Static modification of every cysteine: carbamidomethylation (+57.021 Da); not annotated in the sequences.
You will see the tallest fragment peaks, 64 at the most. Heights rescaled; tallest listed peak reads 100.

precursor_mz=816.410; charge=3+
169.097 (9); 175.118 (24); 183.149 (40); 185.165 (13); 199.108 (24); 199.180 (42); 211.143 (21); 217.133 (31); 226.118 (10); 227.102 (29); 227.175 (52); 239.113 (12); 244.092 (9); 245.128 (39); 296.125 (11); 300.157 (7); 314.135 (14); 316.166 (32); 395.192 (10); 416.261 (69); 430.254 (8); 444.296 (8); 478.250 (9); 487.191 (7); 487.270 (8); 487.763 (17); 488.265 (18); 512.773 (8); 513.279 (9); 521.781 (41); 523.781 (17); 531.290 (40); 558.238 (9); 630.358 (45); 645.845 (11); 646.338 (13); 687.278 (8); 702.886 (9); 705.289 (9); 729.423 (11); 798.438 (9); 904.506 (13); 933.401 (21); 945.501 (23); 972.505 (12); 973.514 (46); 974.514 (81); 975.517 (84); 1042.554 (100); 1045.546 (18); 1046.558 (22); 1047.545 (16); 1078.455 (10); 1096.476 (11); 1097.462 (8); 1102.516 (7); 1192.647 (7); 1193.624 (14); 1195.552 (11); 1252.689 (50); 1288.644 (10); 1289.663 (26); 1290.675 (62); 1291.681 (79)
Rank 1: SGGTMAAELDYVPLPESVVN(deam)QIR
Posterior probability: 0.98
Chemical formula: C106H171N27O37S
Intensity explained: 34%
Bonds covered: 11 of 22
From protein: Phosphate-binding protein PstS (pstS, Q1LLB2)
Protein's organism: Cupriavidus metallidurans
Measured neutral mass: 2446.208 Da
Stretches of unproven order: S1-E8, L9-D10, P13-L14, E16-S17, Q21-I22
Identified fragments:
175.12	y(1)
296.13	internal PES-H2O
314.14	internal PES
416.26	y(3)
487.19	b(6)-H2O
512.77	y(9)-H2O++
513.28	y(4)-H2O
521.78	y(9)++
531.29	y(4)
558.24	b(7)-H2O
630.36	y(5)
687.28	b(8)-H2O
705.29	b(8)
729.42	y(6)
798.44	y(7)-H2O
933.40	b(10)
945.50	y(8)
1042.55	y(9)
1078.46	b(11)-H2O
1096.48	b(11)
1252.69	y(11)

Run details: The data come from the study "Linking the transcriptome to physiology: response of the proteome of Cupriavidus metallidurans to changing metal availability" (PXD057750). The material is from Cupriavidus metallidurans CH34. Conditions of this sample: medium: Tris-buffered mineral salt medium with sodium gluconate. The proteins were cleaved with trypsin. Measured on Orbitrap Exploris 480 (HCD).